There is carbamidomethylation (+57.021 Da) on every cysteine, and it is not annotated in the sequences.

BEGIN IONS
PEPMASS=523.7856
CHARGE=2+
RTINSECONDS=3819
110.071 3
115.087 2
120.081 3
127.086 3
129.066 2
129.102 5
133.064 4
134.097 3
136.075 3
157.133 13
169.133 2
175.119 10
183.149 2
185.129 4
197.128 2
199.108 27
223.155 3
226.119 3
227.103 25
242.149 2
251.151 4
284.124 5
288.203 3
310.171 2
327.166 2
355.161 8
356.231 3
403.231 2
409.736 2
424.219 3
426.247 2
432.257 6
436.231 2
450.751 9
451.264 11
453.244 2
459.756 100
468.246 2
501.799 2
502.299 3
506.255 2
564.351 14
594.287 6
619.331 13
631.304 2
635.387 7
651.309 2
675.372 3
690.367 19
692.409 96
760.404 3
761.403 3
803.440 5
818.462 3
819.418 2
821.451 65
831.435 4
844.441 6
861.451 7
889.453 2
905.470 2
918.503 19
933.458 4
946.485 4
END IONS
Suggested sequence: GAPEGALYLR (confidence 0.99)
Modifications: none | Monoisotopic mass: 1045.5556 Da | Precursor mass error: +1.0 ppm | Explained intensity: 75% | Bond coverage: 8 of 9 | Source protein: Iron-dependent extradiol dioxygenase (hsaC, P9WNW7) | Observed mass: 1045.557 Da | Order taken from the database: G1-A2
Identified fragments: 129.07: b2, 136.08: immonium Y, 157.13: internal-AL-CO, 175.12: y1, 185.13: internal-AL, 199.11: internal-PE-CO, 226.12: b3, 227.10: internal-PE, 242.15: internal-GAL, 284.12: internal-PEG, 288.20: y2, 327.17: a4, 355.16: b4, 450.75: y8-H2O 2+, 451.26: y3, 459.76: y8 2+, 468.25: internal-PEGAL, 564.35: y4, 631.30: internal-PEGALY, 635.39: y5, 692.41: y6, 803.44: y7-H2O, 821.45: y7, 918.50: y8

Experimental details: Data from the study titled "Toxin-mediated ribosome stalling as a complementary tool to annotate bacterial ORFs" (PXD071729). The sample derives from Mycobacterium tuberculosis H37Rv. Digestion enzyme: trypsin. The data come from Orbitrap Eclipse.